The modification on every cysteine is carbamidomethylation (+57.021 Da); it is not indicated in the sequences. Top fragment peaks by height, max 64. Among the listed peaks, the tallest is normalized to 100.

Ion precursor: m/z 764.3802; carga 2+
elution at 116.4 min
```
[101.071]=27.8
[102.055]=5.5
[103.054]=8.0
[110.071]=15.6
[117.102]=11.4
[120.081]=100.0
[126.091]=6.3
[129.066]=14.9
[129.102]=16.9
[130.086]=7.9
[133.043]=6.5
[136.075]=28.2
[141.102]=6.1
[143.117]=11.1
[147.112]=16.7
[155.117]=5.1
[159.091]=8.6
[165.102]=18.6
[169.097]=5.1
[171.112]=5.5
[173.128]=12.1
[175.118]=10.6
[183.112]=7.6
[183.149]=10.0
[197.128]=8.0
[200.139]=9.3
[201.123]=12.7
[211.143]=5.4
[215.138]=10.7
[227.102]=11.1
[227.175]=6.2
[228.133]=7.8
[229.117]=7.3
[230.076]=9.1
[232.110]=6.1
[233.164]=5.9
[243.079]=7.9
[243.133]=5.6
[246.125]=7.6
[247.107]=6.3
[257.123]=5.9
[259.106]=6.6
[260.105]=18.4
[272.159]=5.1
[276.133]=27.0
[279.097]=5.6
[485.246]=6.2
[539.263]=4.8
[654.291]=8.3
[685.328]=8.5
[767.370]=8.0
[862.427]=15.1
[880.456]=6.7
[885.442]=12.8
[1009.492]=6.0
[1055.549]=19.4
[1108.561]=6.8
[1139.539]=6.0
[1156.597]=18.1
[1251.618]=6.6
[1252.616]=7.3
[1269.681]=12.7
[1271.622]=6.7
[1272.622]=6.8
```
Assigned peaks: y1 at 147.112, y4 at 539.263, y5 at 654.291, y6 at 767.370, y7 at 880.456, y9 at 1108.561, y10 at 1271.622, b2 at 129.066, b3 at 257.123, y1-H2O at 129.102, y1-NH3 at 130.086, a2 at 101.071, Imm-F at 120.081, Imm-Y at 136.075, y10 isotope at 1272.622
Putative peptide: GAQYDLLIDNFMK (99%)
Formula: C69H106N16O21S; Calculated monoisotopic mass: 1526.7439 Da; Explained intensity: 37%; Organism: Brugia malayi; Precursor neutral mass: 1526.746 Da; Stretches of unproven order: G1-A2, D5-L6, N10-M12
Looks chimeric with: VCLTGLTVAEYFR, charge 2, m/z 764.89; its peaks: y1 at 175.118, b2 at 260.105, y3 at 485.246, y5 at 685.328, y7 at 885.442, y9 at 1055.549, y10 at 1156.597, y11 at 1269.681

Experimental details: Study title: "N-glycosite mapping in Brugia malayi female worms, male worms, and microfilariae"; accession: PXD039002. Species: Brugia malayi. Conditions of this sample: material: microfilariae; time: microfilariae; treatment: PNGase F deglycosylation in 18O water; extract: total tryptic peptides (no enrichment). The digest was prepared with trypsin. Run on Q Exactive, fragmented with HCD.